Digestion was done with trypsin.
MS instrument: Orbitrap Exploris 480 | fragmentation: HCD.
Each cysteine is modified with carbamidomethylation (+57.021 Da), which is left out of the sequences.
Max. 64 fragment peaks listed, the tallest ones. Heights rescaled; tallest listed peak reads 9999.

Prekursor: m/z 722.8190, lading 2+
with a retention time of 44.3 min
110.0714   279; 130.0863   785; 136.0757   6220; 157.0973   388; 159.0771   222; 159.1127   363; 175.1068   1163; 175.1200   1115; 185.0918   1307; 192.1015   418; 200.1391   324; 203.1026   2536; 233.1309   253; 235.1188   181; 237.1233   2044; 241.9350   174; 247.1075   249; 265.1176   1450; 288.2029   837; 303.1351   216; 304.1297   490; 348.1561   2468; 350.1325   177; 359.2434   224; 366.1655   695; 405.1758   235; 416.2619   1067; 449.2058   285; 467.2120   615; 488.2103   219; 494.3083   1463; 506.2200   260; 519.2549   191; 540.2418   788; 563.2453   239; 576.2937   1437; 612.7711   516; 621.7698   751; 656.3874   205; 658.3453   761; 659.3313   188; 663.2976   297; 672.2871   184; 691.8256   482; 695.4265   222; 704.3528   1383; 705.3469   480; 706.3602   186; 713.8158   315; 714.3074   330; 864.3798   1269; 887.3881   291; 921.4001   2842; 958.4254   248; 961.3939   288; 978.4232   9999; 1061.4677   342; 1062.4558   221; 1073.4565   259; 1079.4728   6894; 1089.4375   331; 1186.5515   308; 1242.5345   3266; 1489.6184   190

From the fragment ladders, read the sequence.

Precursor m/z 722.8190, charge 2+, neutral mass 1443.623 Da.

Here is the y series, read from the C-terminus and starting from water plus a proton (19.018):
y1 175.1200: +156.1022 = R
y2 288.2029: +113.0829 = L/I
y3 359.2434: +71.0405 = A
y4 416.2619: +57.0185 = G
y5 576.2937: +160.0318 = C(+57.02)
y6 704.3528: +128.0591 = Q
y7 864.3798: +160.0270 = C(+57.02)
y8 921.4001: +57.0203 = G
y9 978.4232: +57.0231 = G
y10 1079.4728: +101.0496 = T
y11 1242.5345: +163.0617 = Y
Gap from the last y ion to MH+: 202.10 = a gap that fits A + M, or T + T (order open)

Stepping through the b ions from the N-terminus, beginning from a proton (1.007):
b2 203.1026: +202.0953 = a gap that fits A + M, or T + T (order open)
b3 366.1655: +163.0629 = Y
b4 467.2120: +101.0465 = T

What the steps support is [202.0953]YTGGCQCGALR; they leave the rest open. L stands for leucine or isoleucine, which have the same mass.

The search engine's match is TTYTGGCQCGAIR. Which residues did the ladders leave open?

Gap 202.0953 -> TT (202.095)
Its calculated mass is 1443.623 Da, and the precursor gives 1443.623.

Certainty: 99%
Explained peaks: 136.0757 is immonium Y, 159.0771 is int TG, 175.1068 is a2, 175.1200 is y1, 185.0918 is b2-H2O, 203.1026 is b2, 237.1233 is int TY-CO, 247.1075 is int TY-H2O, 265.1176 is int TY, 288.2029 is y2, 348.1561 is b3-H2O, 359.2434 is y3, 366.1655 is b3, 416.2619 is y4, 449.2058 is b4-H2O, 467.2120 is b4, 506.2200 is b5-H2O, 540.2418 is y10^2, 563.2453 is b6-H2O, 576.2937 is y5, 612.7711 is y11-H2O^2, 621.7698 is y11^2, 663.2976 is y12-H2O^2, 672.2871 is y12^2, 704.3528 is y6, 713.8158 is precursor-H2O^2, 714.3074 is precursor-NH3^2, 864.3798 is y7, 921.4001 is y8, 961.3939 is y9-NH3, 978.4232 is y9, 1061.4677 is y10-H2O, 1062.4558 is y10-NH3, 1079.4728 is y10, 1242.5345 is y11